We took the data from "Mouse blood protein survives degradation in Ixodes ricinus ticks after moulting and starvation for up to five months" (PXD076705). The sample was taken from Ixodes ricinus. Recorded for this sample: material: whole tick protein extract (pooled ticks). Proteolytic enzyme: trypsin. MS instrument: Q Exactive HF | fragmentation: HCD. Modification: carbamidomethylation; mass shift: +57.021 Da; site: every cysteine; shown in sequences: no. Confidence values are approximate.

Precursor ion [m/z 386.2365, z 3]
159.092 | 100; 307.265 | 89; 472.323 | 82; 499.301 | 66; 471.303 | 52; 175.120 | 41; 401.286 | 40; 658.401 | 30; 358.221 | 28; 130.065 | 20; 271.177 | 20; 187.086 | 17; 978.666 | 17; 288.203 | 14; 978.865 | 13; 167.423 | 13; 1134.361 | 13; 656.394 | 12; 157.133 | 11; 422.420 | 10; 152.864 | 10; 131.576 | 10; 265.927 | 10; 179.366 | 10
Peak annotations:
159.092 → imm W
175.120 → y1
271.177 → y2-17
288.203 → y2
401.286 → y3
471.303 → a5
472.323 → y4
499.301 → b5
658.401 → y5
Best match: RSAALWALIR
Confidence in the match: high
Lower-ranked matches: none
Molecular formula: C53H89N17O12
Calculated monoisotopic mass: 1155.6877 Da
Explained intensity: 61%
Bonds covered: 5 of 9
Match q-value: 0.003
From protein: Hemelipoglyco-carrier protein CP3 (cp3, A0A0D3RJ94)
Residues: 542-551
Taxon: Ixodes ricinus